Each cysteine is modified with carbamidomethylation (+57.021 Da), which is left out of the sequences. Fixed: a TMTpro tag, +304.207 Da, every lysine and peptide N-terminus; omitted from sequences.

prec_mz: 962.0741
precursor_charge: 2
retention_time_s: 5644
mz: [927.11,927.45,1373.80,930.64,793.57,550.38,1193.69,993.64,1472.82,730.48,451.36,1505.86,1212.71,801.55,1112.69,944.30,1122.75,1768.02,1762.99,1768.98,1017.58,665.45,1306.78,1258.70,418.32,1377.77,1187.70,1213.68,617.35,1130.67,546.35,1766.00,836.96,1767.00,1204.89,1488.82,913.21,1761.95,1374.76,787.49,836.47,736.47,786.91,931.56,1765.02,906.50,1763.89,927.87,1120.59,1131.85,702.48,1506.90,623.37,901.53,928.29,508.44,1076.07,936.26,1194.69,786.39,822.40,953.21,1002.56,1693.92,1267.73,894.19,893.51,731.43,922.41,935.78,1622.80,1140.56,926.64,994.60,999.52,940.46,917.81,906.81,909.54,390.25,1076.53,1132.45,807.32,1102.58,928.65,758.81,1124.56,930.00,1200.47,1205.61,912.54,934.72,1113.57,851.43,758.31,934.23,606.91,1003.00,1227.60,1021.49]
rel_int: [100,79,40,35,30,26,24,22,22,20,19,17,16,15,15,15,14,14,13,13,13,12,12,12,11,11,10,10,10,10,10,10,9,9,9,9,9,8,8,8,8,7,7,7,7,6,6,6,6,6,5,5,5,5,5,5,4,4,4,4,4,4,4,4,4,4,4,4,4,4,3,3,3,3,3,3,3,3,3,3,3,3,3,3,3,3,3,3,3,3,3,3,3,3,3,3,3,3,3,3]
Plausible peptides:
1. IQALAESLGADVK [99%]
Mods: only the fixed ones; Theoretical neutral mass: 1922.1334 Da; Precursor error: +0.1 ppm; Explained intensity: 50%; Cleavages seen: 12 of 12; From protein: Desferrioxamine E transporter (KY5_2920, A0A291Q8Q3); Location: 185-197; Organism: Streptomyces formicae; Order not fixed by the main ion series: none
Ion assignments: 451.36 is y1 +K, 550.38 is y2 +V, 665.45 is y3 +D, 736.47 is y4 +A, 793.57 is y5 +G, 906.50 is y6 +L, 993.64 is y7 +S, 1122.75 is y8 +E, 1193.69 is y9 +A, 1306.78 is y10 +L, 1377.77 is y11 +A, 1505.86 is y12 +Q, 418.32 is b1 +I, 546.35 is b2 +Q, 617.35 is b3 +A, 730.48 is b4 +L, 801.55 is b5 +A, 930.64 is b6 +E, 1017.58 is b7 +S, 1130.67 is b8 +L, 1187.70 is b9 +G, 1258.70 is b10 +A, 1373.80 is b11 +D, 1472.82 is b12 +V, 1488.82 is y12-NH3, 912.54 is b6-H2O, 999.52 is b7-H2O, 1112.69 is b8-H2O, 390.25 is a1, 702.48 is a4, 953.21 is precursor-H2O++, 731.43 is b4 iso1, 931.56 is b6 iso1, 994.60 is y7 iso1, 1113.57 is b8-H2O iso1, 1131.85 is b8 iso1, 1194.69 is y9 iso1, 1374.76 is b11 iso1, 1506.90 is y12 iso1

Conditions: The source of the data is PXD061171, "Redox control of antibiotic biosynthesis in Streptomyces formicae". The sample was prepared from Streptomyces formicae. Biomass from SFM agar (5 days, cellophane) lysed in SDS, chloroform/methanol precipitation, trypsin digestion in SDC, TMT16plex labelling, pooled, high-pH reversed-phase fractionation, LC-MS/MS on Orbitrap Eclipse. enzyme=trypsin. Instrument and fragmentation method: Orbitrap Eclipse, CID. The fragment scans are low resolution (about ±0.5 m/z).